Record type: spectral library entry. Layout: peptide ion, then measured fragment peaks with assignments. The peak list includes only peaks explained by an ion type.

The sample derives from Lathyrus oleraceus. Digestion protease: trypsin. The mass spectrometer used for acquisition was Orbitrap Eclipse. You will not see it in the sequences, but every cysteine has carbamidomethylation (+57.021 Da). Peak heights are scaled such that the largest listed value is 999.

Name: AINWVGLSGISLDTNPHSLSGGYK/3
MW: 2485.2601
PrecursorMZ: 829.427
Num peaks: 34
129.102 290 y1-H2O
157.133 510 a2
159.092 86 immonium W
185.129 185 b2
228.136 91 int(IN)
273.135 405 int(NW-CO)
299.172 821 b3
301.130 299 int(NW)
310.178 81 y2
315.168 109 int(GLSG)
400.198 247 int(NWV)
424.220 133 y4
457.258 355 a4
485.255 315 b4
511.252 215 y5
567.294 125 b5-NH3
584.320 85 b5
711.368 305 y7
738.362 376 y14++
823.419 254 y16++
848.425 133 y8
858.424 74 y17-NH3++
866.932 340 y17++
923.482 107 y18++
942.981 108 y19-H2O++
943.481 151 y19-H2O++ 13C
945.482 999 y9
951.986 555 y19++
1001.517 271 y20++
1059.522 147 y10
1160.573 353 y11
1275.600 481 y12
1388.681 265 y13
1475.719 637 y14
Confidence in the match: 0.99

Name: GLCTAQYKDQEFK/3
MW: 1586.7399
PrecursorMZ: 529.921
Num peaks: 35
101.070 51 immonium Q
120.080 158 immonium F
129.101 328 y1-H2O
130.085 142 y1-NH3
133.042 213 immonium C(cam)
136.075 154 immonium Y
143.117 999 a2
147.112 195 y1
171.112 96 b2
234.090 134 int(CT-CO)
262.085 134 int(CT)
276.168 52 y2-H2O
292.165 41 int(YK)
294.181 320 y2
315.112 147 int(CTA-H2O)
333.122 71 int(CTA)
405.213 49 y3-H2O
473.221 99 y11+++
479.241 39 y7++
533.268 44 y4-H2O
534.261 145 y4-NH3
534.752 112 y8-NH3++
543.266 62 y8++
551.283 124 y4
578.785 186 y9++
620.307 68 y10-H2O++
629.310 360 y10++
666.309 229 y5
700.318 106 y11-H2O++
709.325 853 y11++
794.401 239 y6
957.467 320 y7
1068.503 71 y8-NH3
1085.532 107 y8
1156.561 136 y9
Confidence in the match: 0.99

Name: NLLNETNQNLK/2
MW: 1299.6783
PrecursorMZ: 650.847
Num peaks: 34
129.102 50 y1-H2O
130.086 29 y1-NH3
147.113 58 y1
200.139 999 a2
211.108 31 b2-NH3
226.083 22 int(NE-H2O)
228.135 334 b2
243.109 28 int(NQ)
244.093 31 int(NE)
260.198 28 y2
323.208 46 b3-H2O
324.192 37 b3-NH3
341.219 241 b3
344.157 17 int(TNQ)
357.216 16 y3-NH3
374.241 105 y3
485.273 50 y4-NH3
502.300 58 y4
584.304 19 b5
599.315 33 y5-NH3
616.342 141 y5
641.836 19 parent-H2O++
717.390 280 y6
828.420 59 y7-H2O
829.405 19 y7-NH3
846.432 233 y7
910.426 17 b8-NH3
927.452 24 b8
942.465 38 y8-H2O
943.448 133 y8-NH3
960.475 723 y8
1055.547 21 y9-H2O
1056.531 86 y9-NH3
1073.558 463 y9
Confidence in the match: 0.99

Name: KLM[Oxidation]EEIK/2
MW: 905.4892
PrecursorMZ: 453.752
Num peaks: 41
84.044 26 immonium E-H2O
84.080 999 immonium K-NH3
86.096 189 immonium L/I
101.107 33 a1
102.055 24 immonium E
129.102 764 y1-H2O
130.086 338 y1-NH3
147.113 417 y1
214.191 19 a2
224.176 33 b2-H2O
225.160 36 b2-NH3
242.186 89 b2
259.092 21 int(EE)
260.197 364 y2
261.127 39 int(LM[Oxidation])
277.085 71 int(M[Oxidation]E)
325.223 33 b3-CH4SO
371.227 50 y3-H2O
372.187 22 b6-NH3++
388.117 18 int(M[Oxidation]EE-H2O)
390.169 32 int(LM[Oxidation]E)
406.128 138 int(M[Oxidation]EE)
421.753 262 parent-CH4SO++
444.747 23 parent-H2O++
445.239 216 parent-NH3++
501.234 23 b4-NH3
519.212 124 int(LM[Oxidation]EE)
583.308 103 b5-CH4SO
601.318 243 y5-CH4SO
619.311 60 a5
629.296 66 b5-H2O
630.280 91 b5-NH3
647.306 218 b5
665.317 198 y5
696.392 71 b6-CH4SO
714.401 330 y6-CH4SO
732.395 69 a6
742.383 17 b6-H2O
743.363 18 b6-NH3
760.389 90 b6
778.400 240 y6
Confidence in the match: 0.99

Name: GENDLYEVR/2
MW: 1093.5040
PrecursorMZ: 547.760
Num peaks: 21
84.044 147 immonium E-H2O
86.096 118 immonium L/I
87.055 129 immonium N
102.055 97 immonium E
136.076 123 immonium Y
158.092 42 y1-NH3
159.076 692 a2
175.119 355 y1
187.072 396 b2
257.161 62 y2-NH3
274.188 559 y2
301.115 69 b3
343.162 93 int(NDL)
398.131 57 b4-H2O
403.230 416 y3
416.142 121 b4
566.294 999 y4
679.378 405 y5
794.405 199 y6
891.429 89 y7-NH3
908.446 173 y7
Confidence in the match: 0.99